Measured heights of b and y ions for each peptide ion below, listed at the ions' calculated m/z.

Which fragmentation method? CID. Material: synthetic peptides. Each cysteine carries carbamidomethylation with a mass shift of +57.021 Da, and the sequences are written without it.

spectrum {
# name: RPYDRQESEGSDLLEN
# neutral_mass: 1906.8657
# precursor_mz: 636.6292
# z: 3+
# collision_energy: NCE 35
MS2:
x 209.116, y 1, ann b3++
x 254.161, y 1, ann b2
x 262.103, y 4, ann y2
x 344.680, y 1, ann b5++
x 375.187, y 3, ann y3
x 408.709, y 1, ann b6++
x 417.224, y 1, ann b3
x 473.230, y 3, ann b7++
x 488.271, y 1, ann y4
x 516.747, y 2, ann b8++
x 581.268, y 8, ann b9++
x 603.298, y 1, ann y5
x 609.779, y 3, ann b10++
x 653.295, y 6, ann b11++
x 688.353, y 1, ann b5
x 690.330, y 1, ann y6
x 710.808, y 9, ann b12++
x 746.332, y 1, ann y13++
x 747.352, y 1, ann y7
x 767.350, y 69, ann b13++
x 816.411, y 1, ann b6
x 823.892, y 100, ann b14++
x 827.863, y 1, ann y14++
x 876.390, y 1, ann y15++
x 876.395, y 1, ann y8
x 888.413, y 82, ann b15++
x 945.454, y 1, ann b7
x 963.427, y 1, ann y9
x 1032.486, y 1, ann b8
x 1092.469, y 1, ann y10
x 1161.528, y 1, ann b9
x 1220.528, y 1, ann y11
}

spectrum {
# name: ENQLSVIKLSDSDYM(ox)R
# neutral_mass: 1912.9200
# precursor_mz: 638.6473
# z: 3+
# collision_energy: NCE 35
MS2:
x 243.112, y 1, ann y3++
x 244.093, y 1, ann b2
x 300.626, y 1, ann y4++
x 322.154, y 2, ann y2
x 344.142, y 2, ann y5++
x 372.151, y 2, ann b3
x 401.655, y 4, ann y6++
x 445.171, y 4, ann y7++
x 456.761, y 1, ann b8++
x 485.218, y 12, ann y3
x 485.235, y 12, ann b4
x 501.713, y 6, ann y8++
x 513.303, y 3, ann b9++
x 556.819, y 8, ann b10++
x 565.761, y 36, ann y9++
x 572.267, y 2, ann b5
x 600.245, y 9, ann y4
x 614.333, y 10, ann b11++
x 622.303, y 48, ann y10++
x 657.849, y 1, ann b12++
x 671.837, y 37, ann y11++
x 687.277, y 22, ann y5
x 715.353, y 100, ann y12++
x 715.362, y 100, ann b13++
x 771.895, y 33, ann y13++
x 784.420, y 3, ann b7
x 802.304, y 31, ann y6
x 835.925, y 16, ann y14++
x 870.411, y 1, ann b15++
x 889.336, y 18, ann y7
x 892.946, y 1, ann y15++
x 912.515, y 1, ann b8
x 1002.420, y 3, ann y8
x 1025.599, y 1, ann b9
x 1112.631, y 1, ann b10
x 1130.515, y 1, ann y9
x 1227.658, y 1, ann b11
}

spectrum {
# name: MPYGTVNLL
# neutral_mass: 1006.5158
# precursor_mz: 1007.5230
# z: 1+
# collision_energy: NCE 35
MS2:
x 359.229, y 1, ann y3
x 392.164, y 5, ann b3
x 449.185, y 4, ann b4
x 458.297, y 2, ann y4
x 550.233, y 9, ann b5
x 559.345, y 2, ann y5
x 616.366, y 7, ann y6
x 649.301, y 37, ann b6
x 763.344, y 31, ann b7
x 779.430, y 10, ann y7
x 876.428, y 100, ann b8
x 876.483, y 100, ann y8
}

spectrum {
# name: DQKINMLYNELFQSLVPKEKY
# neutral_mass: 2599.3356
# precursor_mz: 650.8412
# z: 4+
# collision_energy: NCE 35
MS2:
x 182.081, y 1, ann y1
x 220.113, y 1, ann y3++
x 222.127, y 1, ann y5+++
x 243.140, y 1, ann b4++
x 244.093, y 2, ann b2
x 255.150, y 1, ann y6+++
x 284.160, y 1, ann y4++
x 300.161, y 1, ann b5++
x 310.176, y 1, ann y2
x 332.687, y 4, ann y5++
x 364.541, y 1, ann y9+++
x 365.681, y 3, ann b6++
x 372.188, y 2, ann b3
x 382.221, y 11, ann y6++
x 413.564, y 5, ann y10+++
x 422.223, y 11, ann b7++
x 438.763, y 1, ann y7++
x 439.219, y 1, ann y3
x 451.259, y 1, ann y11+++
x 482.279, y 3, ann y8++
x 485.272, y 2, ann b4
x 503.755, y 6, ann b8++
x 532.287, y 8, ann y13+++
x 546.308, y 5, ann y9++
x 560.776, y 5, ann b9++
x 567.314, y 1, ann y4
x 599.315, y 4, ann b5
x 619.843, y 53, ann y10++
x 624.336, y 4, ann y15+++
x 625.298, y 13, ann b10++
x 664.366, y 8, ann y5
x 668.017, y 3, ann y16+++
x 676.385, y 25, ann y11++
x 681.840, y 4, ann b11++
x 706.031, y 1, ann y17+++
x 730.355, y 22, ann b6
x 740.906, y 24, ann y12++
x 743.726, y 1, ann y18+++
x 755.374, y 2, ann b12++
x 763.435, y 4, ann y6
x 764.396, y 2, ann b19+++
x 786.424, y 6, ann y19+++
x 797.927, y 69, ann y13++
x 819.403, y 1, ann b13++
x 843.439, y 16, ann b7
x 862.919, y 3, ann b14++
x 876.519, y 2, ann y7
x 879.459, y 100, ann y14++
x 919.461, y 6, ann b15++
x 936.001, y 7, ann y15++
x 963.551, y 1, ann y8
x 968.995, y 2, ann b16++
x 1001.521, y 1, ann y16++
x 1006.503, y 5, ann b8
x 1017.522, y 1, ann b17++
x 1058.543, y 1, ann y17++
x 1081.569, y 1, ann b18++
x 1091.609, y 1, ann y9
x 1115.085, y 1, ann y18++
x 1120.546, y 3, ann b9
x 1146.091, y 1, ann b19++
x 1179.132, y 1, ann y19++
x 1210.138, y 1, ann b20++
x 1238.678, y 1, ann y10
x 1249.588, y 1, ann b10
x 1351.762, y 1, ann y11
x 1362.672, y 1, ann b11
}

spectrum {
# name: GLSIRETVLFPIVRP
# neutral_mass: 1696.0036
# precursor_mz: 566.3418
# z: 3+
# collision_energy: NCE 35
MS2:
x 171.113, y 1, ann b2
x 186.124, y 1, ann y3++
x 242.666, y 1, ann y4++
x 258.145, y 1, ann b3
x 264.169, y 1, ann b5++
x 272.172, y 2, ann y2
x 291.192, y 45, ann y5++
x 364.726, y 26, ann y6++
x 371.229, y 8, ann b4
x 371.240, y 8, ann y3
x 379.214, y 1, ann b7++
x 421.268, y 4, ann y7++
x 428.748, y 9, ann b8++
x 470.803, y 1, ann y8++
x 484.324, y 10, ann y4
x 485.290, y 29, ann b9++
x 521.326, y 2, ann y9++
x 527.330, y 2, ann b5
x 558.824, y 21, ann b10++
x 581.377, y 100, ann y5
x 607.351, y 6, ann b11++
x 656.373, y 1, ann b6
x 663.893, y 4, ann b12++
x 663.898, y 4, ann y11++
x 713.427, y 4, ann b13++
x 720.440, y 1, ann y12++
x 728.445, y 18, ann y6
x 757.420, y 2, ann b7
x 763.956, y 3, ann y13++
x 791.477, y 40, ann b14++
x 820.498, y 1, ann y14++
x 841.529, y 6, ann y7
x 856.489, y 9, ann b8
x 940.598, y 1, ann y8
x 969.573, y 13, ann b9
x 1041.646, y 1, ann y9
x 1116.641, y 13, ann b10
}

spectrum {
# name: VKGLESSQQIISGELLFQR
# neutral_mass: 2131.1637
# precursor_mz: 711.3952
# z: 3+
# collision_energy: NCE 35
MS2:
x 199.642, y 1, ann b4++
x 228.171, y 1, ann b2
x 264.163, y 1, ann b5++
x 282.169, y 1, ann y4++
x 285.192, y 1, ann b3
x 303.178, y 8, ann y2
x 338.711, y 1, ann y5++
x 351.195, y 1, ann b7++
x 398.276, y 1, ann b4
x 403.232, y 1, ann y6++
x 415.224, y 1, ann b8++
x 450.246, y 67, ann y3
x 475.259, y 3, ann y8++
x 479.254, y 4, ann b9++
x 527.319, y 5, ann b5
x 531.801, y 9, ann y9++
x 535.796, y 24, ann b10++
x 563.330, y 38, ann y4
x 588.343, y 2, ann y10++
x 592.338, y 19, ann b11++
x 614.351, y 4, ann b6
x 635.854, y 21, ann b12++
x 652.372, y 2, ann y11++
x 664.364, y 10, ann b13++
x 676.414, y 16, ann y5
x 701.383, y 3, ann b7
x 716.401, y 1, ann y12++
x 728.886, y 18, ann b14++
x 759.917, y 1, ann y13++
x 785.428, y 52, ann b15++
x 803.433, y 2, ann y14++
x 805.457, y 10, ann y6
x 829.441, y 3, ann b8
x 841.970, y 100, ann b16++
x 862.478, y 32, ann y7
x 867.955, y 3, ann y15++
x 915.504, y 24, ann b17++
x 924.497, y 3, ann y16++
x 949.510, y 53, ann y8
x 953.007, y 5, ann y17++
x 957.500, y 7, ann b9
x 1017.055, y 1, ann y18++
x 1062.594, y 19, ann y9
x 1070.584, y 10, ann b10
x 1175.678, y 1, ann y10
x 1183.668, y 5, ann b11
x 1270.700, y 1, ann b12
x 1303.737, y 1, ann y11
x 1431.795, y 1, ann y12
x 1456.764, y 1, ann b14
x 1569.848, y 1, ann b15
}

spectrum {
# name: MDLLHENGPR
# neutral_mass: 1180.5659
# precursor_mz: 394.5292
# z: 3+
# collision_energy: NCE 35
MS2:
x 165.100, y 1, ann y3++
x 175.119, y 1, ann y1
x 222.122, y 1, ann y4++
x 247.075, y 11, ann b2
x 272.172, y 1, ann y2
x 286.643, y 1, ann y5++
x 305.655, y 2, ann b5++
x 329.193, y 2, ann y3
x 355.172, y 9, ann y6++
x 360.159, y 3, ann b3
x 370.176, y 2, ann b6++
x 411.714, y 13, ann y7++
x 427.197, y 1, ann b7++
x 443.236, y 2, ann y4
x 455.708, y 1, ann b8++
x 468.257, y 57, ann y8++
x 473.243, y 3, ann b4
x 504.234, y 1, ann b9++
x 525.770, y 100, ann y9++
x 572.279, y 3, ann y5
x 610.302, y 1, ann b5
x 709.338, y 1, ann y6
x 822.422, y 1, ann y7
x 853.387, y 1, ann b7
x 910.409, y 1, ann b8
}

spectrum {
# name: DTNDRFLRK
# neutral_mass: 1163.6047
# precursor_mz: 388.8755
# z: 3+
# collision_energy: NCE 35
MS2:
x 147.113, y 2, ann y1
x 152.111, y 1, ann y2++
x 208.653, y 1, ann y3++
x 217.082, y 7, ann b2
x 282.187, y 1, ann y4++
x 301.630, y 1, ann b5++
x 303.214, y 2, ann y2
x 331.125, y 2, ann b3
x 360.237, y 16, ann y5++
x 375.164, y 1, ann b6++
x 416.298, y 1, ann y3
x 417.751, y 10, ann y6++
x 446.152, y 3, ann b4
x 474.772, y 100, ann y7++
x 509.757, y 4, ann b8++
x 525.296, y 8, ann y8++
x 563.366, y 1, ann y4
x 602.253, y 1, ann b5
x 719.468, y 1, ann y5
x 749.321, y 1, ann b6
x 862.405, y 1, ann b7
}